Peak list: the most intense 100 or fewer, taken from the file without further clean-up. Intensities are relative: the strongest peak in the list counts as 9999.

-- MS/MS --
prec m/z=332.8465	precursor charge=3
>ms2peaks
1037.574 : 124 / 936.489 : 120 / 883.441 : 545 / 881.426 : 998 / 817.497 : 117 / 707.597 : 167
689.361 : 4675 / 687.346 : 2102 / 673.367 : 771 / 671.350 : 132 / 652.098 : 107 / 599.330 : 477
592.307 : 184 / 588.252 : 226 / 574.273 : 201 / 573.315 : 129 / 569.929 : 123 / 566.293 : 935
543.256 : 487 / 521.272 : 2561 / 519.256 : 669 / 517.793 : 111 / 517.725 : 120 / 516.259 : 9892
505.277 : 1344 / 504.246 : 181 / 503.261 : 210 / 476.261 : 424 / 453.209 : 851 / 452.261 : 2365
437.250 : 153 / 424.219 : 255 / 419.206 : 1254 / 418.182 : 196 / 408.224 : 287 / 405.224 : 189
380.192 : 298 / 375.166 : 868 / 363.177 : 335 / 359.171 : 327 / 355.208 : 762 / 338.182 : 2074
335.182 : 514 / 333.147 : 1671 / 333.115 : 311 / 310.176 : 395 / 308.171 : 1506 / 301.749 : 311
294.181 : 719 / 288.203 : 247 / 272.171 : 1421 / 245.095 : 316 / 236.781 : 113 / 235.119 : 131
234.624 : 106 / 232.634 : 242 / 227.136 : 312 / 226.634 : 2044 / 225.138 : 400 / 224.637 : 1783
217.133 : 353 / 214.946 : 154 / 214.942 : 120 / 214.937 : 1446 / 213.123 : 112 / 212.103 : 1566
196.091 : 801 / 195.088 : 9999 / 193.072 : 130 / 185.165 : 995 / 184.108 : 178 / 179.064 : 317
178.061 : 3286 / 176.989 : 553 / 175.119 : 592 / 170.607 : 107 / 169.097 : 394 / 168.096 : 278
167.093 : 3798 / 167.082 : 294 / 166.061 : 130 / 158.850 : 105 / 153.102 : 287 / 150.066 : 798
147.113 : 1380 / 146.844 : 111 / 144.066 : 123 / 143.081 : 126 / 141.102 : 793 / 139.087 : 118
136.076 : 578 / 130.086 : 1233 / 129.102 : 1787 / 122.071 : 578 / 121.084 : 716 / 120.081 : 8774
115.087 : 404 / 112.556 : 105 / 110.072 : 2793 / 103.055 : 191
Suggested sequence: unknown
Measured neutral mass: 995.518 Da

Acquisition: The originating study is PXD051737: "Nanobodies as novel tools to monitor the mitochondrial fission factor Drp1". The sample was obtained from Homo sapiens. Sample details: strain: U2OS; material: cell lysate pull-down (bound fraction); extract: nanotrap immunoprecipitation. Protease: trypsin. The instrument in this experiment was Q Exactive HF. These are deconvoluted peaks, so an ion of higher charge, the precursor included, can appear at its 1+ m/z.